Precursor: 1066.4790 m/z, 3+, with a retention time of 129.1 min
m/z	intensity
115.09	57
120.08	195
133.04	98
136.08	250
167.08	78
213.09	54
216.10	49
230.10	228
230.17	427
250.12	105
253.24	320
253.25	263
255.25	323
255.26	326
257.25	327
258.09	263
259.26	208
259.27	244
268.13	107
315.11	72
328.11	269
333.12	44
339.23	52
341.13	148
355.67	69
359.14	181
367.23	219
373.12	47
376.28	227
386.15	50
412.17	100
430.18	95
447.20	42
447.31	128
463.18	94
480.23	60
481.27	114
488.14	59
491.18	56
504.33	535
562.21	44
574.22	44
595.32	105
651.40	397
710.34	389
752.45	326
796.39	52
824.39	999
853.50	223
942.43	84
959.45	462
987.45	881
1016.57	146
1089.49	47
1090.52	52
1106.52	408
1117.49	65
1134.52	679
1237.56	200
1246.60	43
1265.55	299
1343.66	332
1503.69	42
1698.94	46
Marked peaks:
376.28 → y1
447.31 → y2
504.33 → y3
651.40 → y4
752.45 → y5
853.50 → y6
1016.57 → y7
1343.66 → y10
1503.69 → y11
367.23 → b1
481.27 → b2
595.32 → b3
710.34 → b4
355.67 → b4++
824.39 → b5
987.45 → b6
1134.52 → b7
1265.55 → b8
1117.49 → b7-NH3
339.23 → a1
796.39 → a5
959.45 → a6
1106.52 → a7
1237.56 → a8
213.09 → int PD
230.10 → int PC[Carbamidomethyl]-CO
258.09 → int PC[Carbamidomethyl]
315.11 → int C[Carbamidomethyl]TA-H2O
328.11 → int PDD
333.12 → int C[Carbamidomethyl]TA
341.13 → int PC[Carbamidomethyl]T-H2O
359.14 → int PC[Carbamidomethyl]T
373.12 → int C[Carbamidomethyl]PD
430.18 → int PC[Carbamidomethyl]TA
488.14 → int C[Carbamidomethyl]PDD
491.18 → int PDDY
120.08 → immonium F
133.04 → immonium C(cam)
136.08 → immonium Y
230.17 → whole tag
Leading candidate: [TMT6plex]-HNNDNYFMPC[Carbamidomethyl]TAC[Carbamidomethyl]PDDYTTFGAK[TMT6plex] [high]
Mods: a TMT 6/10/11-plex tag on the N-terminus, carbamidomethylation on C10, carbamidomethylation on C13 and a TMT 6/10/11-plex tag on K23
Mass error: +1.8 ppm
Intensity explained: 76%
Protein: Uncharacterized protein (MGAL_10B058600, A0A8B6F3H4)
Protein positions: 1164-1186
Species: Mytilus galloprovincialis
Neutral mass: 3196.415 Da

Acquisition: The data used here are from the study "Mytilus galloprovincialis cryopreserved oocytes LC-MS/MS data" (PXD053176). This one is from Mytilus galloprovincialis. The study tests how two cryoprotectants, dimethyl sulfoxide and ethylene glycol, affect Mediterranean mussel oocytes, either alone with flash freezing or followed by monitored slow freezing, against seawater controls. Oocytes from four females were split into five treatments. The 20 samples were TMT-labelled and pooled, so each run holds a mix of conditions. Digestion: trypsin. The measurements were made on LTQ Orbitrap Elite.